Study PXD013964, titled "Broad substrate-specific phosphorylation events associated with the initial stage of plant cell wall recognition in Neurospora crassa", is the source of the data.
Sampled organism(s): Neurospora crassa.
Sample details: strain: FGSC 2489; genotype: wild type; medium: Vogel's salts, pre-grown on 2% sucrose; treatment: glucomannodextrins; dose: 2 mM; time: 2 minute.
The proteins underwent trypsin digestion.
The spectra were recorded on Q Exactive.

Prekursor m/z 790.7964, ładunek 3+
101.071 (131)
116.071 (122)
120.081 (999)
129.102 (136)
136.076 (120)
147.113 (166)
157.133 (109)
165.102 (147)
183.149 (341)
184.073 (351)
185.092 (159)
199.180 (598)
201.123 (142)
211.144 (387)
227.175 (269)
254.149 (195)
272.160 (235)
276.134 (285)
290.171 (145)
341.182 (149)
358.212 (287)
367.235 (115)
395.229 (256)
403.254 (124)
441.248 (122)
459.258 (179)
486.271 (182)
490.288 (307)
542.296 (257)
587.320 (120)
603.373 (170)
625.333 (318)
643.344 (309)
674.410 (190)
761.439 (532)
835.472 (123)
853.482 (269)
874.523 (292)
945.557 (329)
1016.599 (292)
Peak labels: immonium Q 101.071 | immonium F 120.081 | y1-H2O 129.102 | y1 147.113 | internal IP-CO 183.149 | internal PS 185.092 | a2 199.180 | internal IS 201.123 | internal IP 211.144 | b2 227.175 | y2-H2O 272.160 | internal FQ 276.134 | y2 290.171 | internal PLF 358.212 | internal IPSP 395.229 | y3 403.254 | internal PLFT 459.258 | internal PIFQ 486.271 | y4 490.288 | internal PSPLF 542.296 | y5 603.373 | internal PSPLFT 643.344 | y6 674.410 | y7 761.439 | y8 874.523 | y9 945.557 | y10 1016.599
Top candidate: LIPSPLFTPIFQAAISALSLE[Methyl]K
Confidence: probable, 90%
Modifications: methylation on E21
Molecular formula: C114H184N24O30
Calculated mass: 2369.3610 Da
Cleavages seen: 11 of 21
Source protein: Karyopherin (NCU06355, Q7S9V1)
Order taken from the database: P3-Q12